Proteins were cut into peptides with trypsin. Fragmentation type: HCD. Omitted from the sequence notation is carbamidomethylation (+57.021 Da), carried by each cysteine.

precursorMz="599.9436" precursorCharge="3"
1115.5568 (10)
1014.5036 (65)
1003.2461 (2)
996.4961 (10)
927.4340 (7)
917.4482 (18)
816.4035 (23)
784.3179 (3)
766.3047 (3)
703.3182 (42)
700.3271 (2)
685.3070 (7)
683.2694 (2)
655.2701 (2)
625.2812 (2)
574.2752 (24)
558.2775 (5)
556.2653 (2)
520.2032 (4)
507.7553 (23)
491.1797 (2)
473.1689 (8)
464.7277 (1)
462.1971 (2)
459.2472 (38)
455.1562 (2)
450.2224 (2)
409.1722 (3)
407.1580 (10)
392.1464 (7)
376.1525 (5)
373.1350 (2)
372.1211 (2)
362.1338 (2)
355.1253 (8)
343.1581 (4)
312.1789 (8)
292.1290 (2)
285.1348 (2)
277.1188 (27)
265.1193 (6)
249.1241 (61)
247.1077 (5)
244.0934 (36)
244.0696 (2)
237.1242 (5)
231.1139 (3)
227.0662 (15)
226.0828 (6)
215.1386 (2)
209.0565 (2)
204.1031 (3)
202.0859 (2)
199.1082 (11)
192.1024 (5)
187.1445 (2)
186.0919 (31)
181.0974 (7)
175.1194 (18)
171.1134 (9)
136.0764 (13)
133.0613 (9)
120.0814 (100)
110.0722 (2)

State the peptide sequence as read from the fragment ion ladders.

For precursor m/z 599.9436 and charge 3+: neutral mass 1796.809 Da.

y series | from C-terminus | start H2O + H+ (19.018):
y1 175.1194: +156.1016 = R
y2 312.1789: +137.0595 = H
y3 459.2472: +147.0683 = F
y4 574.2752: +115.0280 = D
y5 703.3182: +129.0430 = E
y6 816.4035: +113.0853 = L/I
y7 917.4482: +101.0447 = T
y8 1014.5036: +97.0554 = P
y9 1115.5568: +101.0532 = T
Remaining mass between the last y ion and MH+: 682.26 = residues left unassigned

b ions read from the N-terminal end; the starting point is a proton (1.007):
b2 277.1188: +276.1115 = a gap (could be E + F, in either order)
b3 392.1464: +115.0276 = D
b4 520.2032: +128.0568 = Q
b5 683.2694: +163.0662 = Y
b6 784.3179: +101.0485 = T

The steps fix <276.1115>DQYTPTLEDFHR, where a mass stands for residues that they leave open. L stands for leucine or isoleucine, which have the same mass.

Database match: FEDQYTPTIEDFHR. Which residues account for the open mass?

276.1115 = FE (calculated 276.111)
Calculated mass 1796.801 Da; observed 1796.809 Da.

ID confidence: 99%
Labelled peaks:
y1: 175.1194
y2: 312.1789
y3: 459.2472
y4: 574.2752
y5: 703.3182
y6: 816.4035
y7: 917.4482
y8: 1014.5036
y8^2: 507.7553
y9: 1115.5568
y9^2: 558.2775
b2: 277.1188
b3: 392.1464
b4: 520.2032
b5: 683.2694
b6: 784.3179
y4-H2O: 556.2653
y5-H2O: 685.3070
y5-H2O^2: 343.1581
y7-H2O^2: 450.2224
y8-H2O: 996.4961
b6-H2O: 766.3047
a2: 249.1241
a5: 655.2701
internal-TP-CO: 171.1134
internal-TP-H2O: 181.0974
internal-TI-CO: 187.1445
internal-TP: 199.1082
internal-TI: 215.1386
internal-YT-CO: 237.1242
internal-DQ: 244.0934
internal-YT-H2O: 247.1077
internal-YT: 265.1193
internal-FH: 285.1348
internal-QY: 292.1290
internal-EDQ-H2O: 355.1253
internal-EDQ: 373.1350
internal-DQY: 407.1580
Imm-H: 110.0722
Imm-F: 120.0814
Imm-Y: 136.0764